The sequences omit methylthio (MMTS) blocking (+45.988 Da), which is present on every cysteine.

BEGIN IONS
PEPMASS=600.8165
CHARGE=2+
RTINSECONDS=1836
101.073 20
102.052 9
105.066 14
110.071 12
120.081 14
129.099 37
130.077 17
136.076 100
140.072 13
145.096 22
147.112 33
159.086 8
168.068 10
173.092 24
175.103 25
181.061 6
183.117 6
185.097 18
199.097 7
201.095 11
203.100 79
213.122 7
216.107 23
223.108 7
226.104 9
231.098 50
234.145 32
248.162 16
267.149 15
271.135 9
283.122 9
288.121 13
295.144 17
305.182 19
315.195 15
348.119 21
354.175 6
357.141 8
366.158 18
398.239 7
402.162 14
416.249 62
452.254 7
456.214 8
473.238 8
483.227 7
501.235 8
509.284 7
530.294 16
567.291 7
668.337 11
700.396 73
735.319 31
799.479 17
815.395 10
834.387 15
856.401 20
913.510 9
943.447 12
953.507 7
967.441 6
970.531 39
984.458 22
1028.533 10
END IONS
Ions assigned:
147.11,y1
203.10,a2
231.10,b2
248.16,y2
288.12,b3
354.18,internal ANPA
398.24,y4-H2O
402.16,b4
416.25,y4
473.24,a5
483.23,b5-H2O
501.24,b5
530.29,y5
700.40,y7
799.48,y8
913.51,y9
953.51,y10-NH3
970.53,y10
First choice: TEGNVVANPATK
Estimated probability: 99%
Elemental formula: C50H85N15O19
Calculated mass: 1199.6146 Da
Error: +3.2 ppm
Explained intensity: 38%
Cleavages seen: 8 of 11
Observed mass: 1199.618 Da
Residues whose order the peaks leave open: T1-E2, V6-A7, P9-A10

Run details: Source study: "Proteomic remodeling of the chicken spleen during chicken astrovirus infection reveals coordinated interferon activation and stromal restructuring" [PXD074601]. The sample was taken from Gallus gallus. The sample: strain: specific-pathogen-free White Leghorn; material: spleen; time: 4 days post-infection. Enzyme used for proteolysis: trypsin. Measured on Q Exactive.